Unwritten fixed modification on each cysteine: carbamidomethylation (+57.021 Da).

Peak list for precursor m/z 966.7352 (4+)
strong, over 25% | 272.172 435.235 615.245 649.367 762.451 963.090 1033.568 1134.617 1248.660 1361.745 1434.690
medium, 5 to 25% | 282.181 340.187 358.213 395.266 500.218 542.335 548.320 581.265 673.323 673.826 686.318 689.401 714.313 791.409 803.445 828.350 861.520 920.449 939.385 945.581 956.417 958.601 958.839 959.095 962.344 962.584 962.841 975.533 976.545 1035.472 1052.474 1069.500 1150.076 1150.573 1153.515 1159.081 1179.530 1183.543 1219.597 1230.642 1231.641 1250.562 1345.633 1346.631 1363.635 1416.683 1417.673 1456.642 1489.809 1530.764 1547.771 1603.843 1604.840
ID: IAPIFFNTAEDSGALPIECDVNQLNTGDVITIYPR
Certainty: secure
Modifications: only the fixed ones; Elemental formula: C172H267N43O56S; Mass error: +0.8 ppm; Bond coverage: 22 of 34; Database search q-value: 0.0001; Protein: Aconitate hydratase B (acnB, P74582); Protein's organism: Synechocystis sp.; Precursor neutral mass: 3862.912 Da
Explained peaks: {"y2": 272.172, "y3": 435.235, "y4": 548.320, "y5": 649.367, "y6": 762.451, "y7": 861.520, "y8": 976.545, "y9": 1033.568, "y10": 1134.617, "y11": 1248.660, "y12": 1361.745, "y13": 1489.809, "y14": 1603.843, "y20²⁺": 1159.081, "b3": 282.181, "b4": 395.266, "b5": 542.335, "b6": 689.401, "b7": 803.445, "b9": 975.533, "b11": 1219.597, "b14": 1434.690, "b15": 1547.771, "y11-H2O": 1230.642, "y11-NH3": 1231.641, "y20-H2O²⁺": 1150.076, "y20-NH3²⁺": 1150.573, "b13-H2O": 1345.633, "b13-NH3": 1346.631, "b14-H2O": 1416.683, "b14-NH3": 1417.673, "internal PIE": 340.187, "internal PIF": 358.213, "internal PIEC": 500.218, "internal PIECD": 615.245, "internal PIECDV": 714.313, "y14 isotope": 1604.840}

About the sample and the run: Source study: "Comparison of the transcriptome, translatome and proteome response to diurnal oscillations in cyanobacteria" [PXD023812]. This sample is of Synechocystis sp. PCC 6803 substr. GT-I origin. Conditions of this sample: strain: PCC 6803 substrain GT-I; material: cells; medium: BG-11; setting: turbidostat photobioreactor, artificial day-night light regime, 7% CO2. The enzyme used for digestion was trypsin. Mass spectrometer Q Exactive HF, fragmentation HCD.